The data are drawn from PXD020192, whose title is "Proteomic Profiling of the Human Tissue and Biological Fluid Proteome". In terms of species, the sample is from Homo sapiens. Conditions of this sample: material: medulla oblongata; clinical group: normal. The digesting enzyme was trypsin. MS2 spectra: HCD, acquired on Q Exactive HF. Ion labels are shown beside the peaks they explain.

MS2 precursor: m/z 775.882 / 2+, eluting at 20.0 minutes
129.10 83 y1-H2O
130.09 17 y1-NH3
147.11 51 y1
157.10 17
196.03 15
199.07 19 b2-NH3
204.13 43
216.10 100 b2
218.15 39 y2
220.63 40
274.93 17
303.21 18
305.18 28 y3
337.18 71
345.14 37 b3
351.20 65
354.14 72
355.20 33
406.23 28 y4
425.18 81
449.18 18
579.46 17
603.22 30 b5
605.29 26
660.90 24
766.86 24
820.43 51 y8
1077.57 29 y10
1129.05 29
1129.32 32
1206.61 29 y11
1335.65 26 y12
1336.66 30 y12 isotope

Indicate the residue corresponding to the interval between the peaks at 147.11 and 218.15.
They sit 71.04 apart, and that matches alanine (A) (residue mass 71.04).

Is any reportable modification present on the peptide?
None.

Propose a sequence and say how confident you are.
SQEEEKTEALTSAK
Reliability: 99%

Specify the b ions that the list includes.
b2, b3 and b5.

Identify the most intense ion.
m/z 216.10 represents b2, namely the first 2 residues (SQ), charge 1+.

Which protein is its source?
Gelsolin (GSN, P06396), residues 715 to 728 (not unique: other genes encoding it, 1).

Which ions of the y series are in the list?
y1, y2, y3, y4, y8, y10, y11 and y12.